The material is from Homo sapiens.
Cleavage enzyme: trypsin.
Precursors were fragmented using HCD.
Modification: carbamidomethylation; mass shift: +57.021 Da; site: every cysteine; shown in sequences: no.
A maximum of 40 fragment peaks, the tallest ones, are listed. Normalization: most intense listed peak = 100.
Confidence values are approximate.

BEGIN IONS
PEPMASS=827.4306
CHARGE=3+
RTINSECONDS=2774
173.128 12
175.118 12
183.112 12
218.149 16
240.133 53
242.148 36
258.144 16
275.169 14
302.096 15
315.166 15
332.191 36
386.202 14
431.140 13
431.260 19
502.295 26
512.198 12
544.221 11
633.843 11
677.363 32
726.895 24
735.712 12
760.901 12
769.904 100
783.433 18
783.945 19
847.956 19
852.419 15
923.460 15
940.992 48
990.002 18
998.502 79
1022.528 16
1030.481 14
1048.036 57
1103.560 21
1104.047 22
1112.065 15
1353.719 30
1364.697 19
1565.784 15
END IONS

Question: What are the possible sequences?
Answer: GSIQVDGEELVSGRSPGPNVAVNAK, 0.99

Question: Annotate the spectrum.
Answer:
mz,ion
998.502,y20²⁺
1048.036,y21²⁺
240.133,b3-H2O
940.992,y19²⁺
242.148,internal IQ
332.191,y3
677.363,y14²⁺
1353.719,y14
502.295,y5
726.895,y15²⁺
1103.560,y22-NH3²⁺
847.956,y17²⁺
431.260,y4
783.433,y16²⁺
990.002,b20²⁺
258.144,b3
218.149,y2
1112.065,y22²⁺
315.166,y3-NH3
302.096,internal DGE
386.202,b4
431.140,internal DGEE
633.843,y13²⁺